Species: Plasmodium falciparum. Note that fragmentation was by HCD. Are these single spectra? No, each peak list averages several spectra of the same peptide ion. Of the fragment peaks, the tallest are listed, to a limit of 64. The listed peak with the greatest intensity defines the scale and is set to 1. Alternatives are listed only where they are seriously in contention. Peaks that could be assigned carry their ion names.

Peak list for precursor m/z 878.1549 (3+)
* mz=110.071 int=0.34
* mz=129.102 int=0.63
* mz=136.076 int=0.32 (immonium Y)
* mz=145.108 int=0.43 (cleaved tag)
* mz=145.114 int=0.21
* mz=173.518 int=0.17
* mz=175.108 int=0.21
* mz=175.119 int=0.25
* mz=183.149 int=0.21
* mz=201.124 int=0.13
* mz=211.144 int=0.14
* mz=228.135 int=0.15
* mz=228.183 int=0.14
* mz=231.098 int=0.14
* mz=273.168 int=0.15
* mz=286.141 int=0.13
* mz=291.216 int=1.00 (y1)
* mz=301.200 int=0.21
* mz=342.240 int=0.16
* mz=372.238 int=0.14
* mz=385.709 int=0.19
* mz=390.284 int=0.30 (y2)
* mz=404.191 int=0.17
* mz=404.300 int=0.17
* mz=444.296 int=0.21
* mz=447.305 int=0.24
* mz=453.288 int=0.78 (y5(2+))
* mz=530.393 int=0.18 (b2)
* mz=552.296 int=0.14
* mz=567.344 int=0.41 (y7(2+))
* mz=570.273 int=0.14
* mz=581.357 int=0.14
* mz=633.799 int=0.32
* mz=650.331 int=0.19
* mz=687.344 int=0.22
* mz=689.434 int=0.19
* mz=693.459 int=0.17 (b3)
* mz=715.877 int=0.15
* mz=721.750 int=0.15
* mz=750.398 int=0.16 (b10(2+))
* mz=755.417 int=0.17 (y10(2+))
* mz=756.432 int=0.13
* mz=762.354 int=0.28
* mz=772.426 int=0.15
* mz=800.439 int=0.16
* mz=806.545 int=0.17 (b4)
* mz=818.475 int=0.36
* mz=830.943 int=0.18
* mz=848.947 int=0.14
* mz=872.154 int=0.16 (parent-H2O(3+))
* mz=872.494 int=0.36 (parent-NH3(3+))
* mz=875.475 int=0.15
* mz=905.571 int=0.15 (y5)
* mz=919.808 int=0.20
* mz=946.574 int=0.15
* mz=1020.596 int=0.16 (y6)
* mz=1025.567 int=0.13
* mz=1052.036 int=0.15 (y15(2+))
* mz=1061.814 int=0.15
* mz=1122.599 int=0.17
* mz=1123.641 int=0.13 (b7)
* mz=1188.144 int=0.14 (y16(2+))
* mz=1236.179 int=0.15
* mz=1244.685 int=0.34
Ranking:
1. [iTRAQ4plex]-IK[iTRAQ4plex]YIMGEFNDLDNK[iTRAQ4plex]EVK[iTRAQ4plex] (prob. 0.99)
Formula: C108[13C]12H194N26[15N]4O33S
Cleavages seen: 10 of 16